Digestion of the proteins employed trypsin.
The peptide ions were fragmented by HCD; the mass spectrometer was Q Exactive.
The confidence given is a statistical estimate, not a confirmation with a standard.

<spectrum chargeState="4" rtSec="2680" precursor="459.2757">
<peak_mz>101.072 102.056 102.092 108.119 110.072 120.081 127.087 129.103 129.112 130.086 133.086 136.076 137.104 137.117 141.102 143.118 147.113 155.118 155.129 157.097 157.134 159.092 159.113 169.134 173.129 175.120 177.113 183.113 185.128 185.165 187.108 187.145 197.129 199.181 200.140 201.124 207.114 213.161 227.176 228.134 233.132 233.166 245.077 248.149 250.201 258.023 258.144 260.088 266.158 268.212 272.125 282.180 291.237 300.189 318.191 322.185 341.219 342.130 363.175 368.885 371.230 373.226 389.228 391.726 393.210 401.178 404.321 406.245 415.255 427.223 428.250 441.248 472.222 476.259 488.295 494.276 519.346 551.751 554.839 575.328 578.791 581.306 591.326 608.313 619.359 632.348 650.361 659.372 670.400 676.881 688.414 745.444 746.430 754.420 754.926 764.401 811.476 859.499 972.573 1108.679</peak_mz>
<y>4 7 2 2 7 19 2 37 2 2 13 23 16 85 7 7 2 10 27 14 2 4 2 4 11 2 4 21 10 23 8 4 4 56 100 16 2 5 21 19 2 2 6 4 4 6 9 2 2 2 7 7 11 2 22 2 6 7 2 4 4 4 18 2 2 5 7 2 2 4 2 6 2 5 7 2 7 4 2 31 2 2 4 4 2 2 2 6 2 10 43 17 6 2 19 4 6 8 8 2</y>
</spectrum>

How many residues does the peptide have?
16 amino acid residues.

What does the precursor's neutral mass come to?
1833.074 Da = 4 × (m/z − 1.00728).

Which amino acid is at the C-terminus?
K, that is, lysine.

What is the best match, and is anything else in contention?
LLVGVDEK[+8.0142]LNPEDIK[+8.0142]K[+8.0142]
Confidence: firm
Competing matches: none

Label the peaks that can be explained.
137.117	y1-H2O
199.181	a2
155.129	y1
227.176	b2
754.926	y13++
745.444	y6
291.237	y2
676.881	y11++
859.499	y7
972.573	y8
342.130	internal PED
272.125	internal GVD
102.056	imm(E)
519.346	y4
404.321	y3
488.295	b9++
373.226	y6++
591.326	internal PEDIK[+8.0142]
1108.679	y9
554.839	y9++
619.359	y10++